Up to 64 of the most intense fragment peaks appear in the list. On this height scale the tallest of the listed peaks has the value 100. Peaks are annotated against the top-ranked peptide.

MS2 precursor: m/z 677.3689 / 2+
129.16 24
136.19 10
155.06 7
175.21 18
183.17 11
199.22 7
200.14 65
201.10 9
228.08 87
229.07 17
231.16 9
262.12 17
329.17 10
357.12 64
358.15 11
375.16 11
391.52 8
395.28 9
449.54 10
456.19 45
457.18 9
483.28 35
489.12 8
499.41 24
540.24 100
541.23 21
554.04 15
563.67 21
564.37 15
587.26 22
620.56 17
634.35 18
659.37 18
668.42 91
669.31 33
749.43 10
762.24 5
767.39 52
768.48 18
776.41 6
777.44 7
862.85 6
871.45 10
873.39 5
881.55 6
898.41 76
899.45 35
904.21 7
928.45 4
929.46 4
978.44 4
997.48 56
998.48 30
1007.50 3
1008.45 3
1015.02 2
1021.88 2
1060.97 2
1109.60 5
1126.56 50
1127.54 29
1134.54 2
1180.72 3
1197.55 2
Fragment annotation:
- 540.24: y6
- 228.08: b2
- 898.41: y9
- 200.14: a2
- 357.12: b3
- 997.48: y10
- 767.39: y8
- 1126.56: y11
- 456.19: b4
- 899.45: y9 isotope
- 483.28: y5
- 998.48: y10 isotope
- 1127.54: y11 isotope
- 499.41: y10^2
- 587.26: b5
- 563.67: y11^2
- 541.23: y6 isotope
- 768.48: y8 isotope
- 175.21: y1
- 620.56: y12^2
- 358.15: b3 isotope
- 749.43: y8-H2O
- 329.17: y3 or a3
- 871.45: b8
- 457.18: b4 isotope
- 881.55: y9-NH3
- 1109.60: y11-NH3
- 1007.50: b10-H2O
Shortlist: {"NLEVMVKGPGPGR": "99%"}
Mods: none
Theoretical neutral mass: 1352.7235 Da
Mass error: -0.2 ppm
Intensity explained: 69%
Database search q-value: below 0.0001
Measured neutral mass: 1352.723 Da

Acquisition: Digestion of the proteins employed trypsin. Peptides were fragmented with HCD and the spectra were recorded on Orbitrap Fusion. MS2 resolution: low (0.5 m/z tolerance).